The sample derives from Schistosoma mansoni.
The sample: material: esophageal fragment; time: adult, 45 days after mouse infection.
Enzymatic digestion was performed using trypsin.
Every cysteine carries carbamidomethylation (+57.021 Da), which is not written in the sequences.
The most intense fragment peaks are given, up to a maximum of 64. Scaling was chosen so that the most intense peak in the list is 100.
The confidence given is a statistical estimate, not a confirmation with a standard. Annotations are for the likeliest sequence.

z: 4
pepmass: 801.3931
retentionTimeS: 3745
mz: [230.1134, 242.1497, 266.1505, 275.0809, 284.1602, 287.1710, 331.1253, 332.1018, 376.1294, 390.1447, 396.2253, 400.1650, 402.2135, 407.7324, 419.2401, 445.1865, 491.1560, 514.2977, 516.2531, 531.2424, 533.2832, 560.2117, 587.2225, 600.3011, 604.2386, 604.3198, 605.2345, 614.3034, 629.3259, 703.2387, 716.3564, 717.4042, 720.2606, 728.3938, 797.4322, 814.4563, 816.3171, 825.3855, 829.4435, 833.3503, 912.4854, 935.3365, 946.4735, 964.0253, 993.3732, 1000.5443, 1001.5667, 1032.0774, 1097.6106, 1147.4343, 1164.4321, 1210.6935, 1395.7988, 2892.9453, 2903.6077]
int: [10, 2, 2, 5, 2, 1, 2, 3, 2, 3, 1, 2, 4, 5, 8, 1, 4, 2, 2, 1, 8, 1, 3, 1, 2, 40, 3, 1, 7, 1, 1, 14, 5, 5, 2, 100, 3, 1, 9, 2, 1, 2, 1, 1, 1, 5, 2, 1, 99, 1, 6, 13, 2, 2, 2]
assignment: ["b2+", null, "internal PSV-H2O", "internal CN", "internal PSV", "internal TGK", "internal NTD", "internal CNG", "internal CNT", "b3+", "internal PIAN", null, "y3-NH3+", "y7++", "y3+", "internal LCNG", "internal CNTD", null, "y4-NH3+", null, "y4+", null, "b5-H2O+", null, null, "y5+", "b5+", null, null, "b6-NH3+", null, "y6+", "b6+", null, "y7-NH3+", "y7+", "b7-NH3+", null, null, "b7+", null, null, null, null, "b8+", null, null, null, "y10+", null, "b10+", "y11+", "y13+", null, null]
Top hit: TQCNTDLCNGLTVDNTGKIPSVPIANPFR
How sure: 0.99
Formula: C135H220N40O46S2; Calculated monoisotopic mass: 3201.5547 Da; Precursor error: -3.6 ppm; Intensity explained: 87%; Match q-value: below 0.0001; Precursor neutral mass: 3201.543 Da; Stretches of unproven order: T1-Q2, N4-T5, N9-G10, L11-T16, G17-K18, P20-V22, P27-R29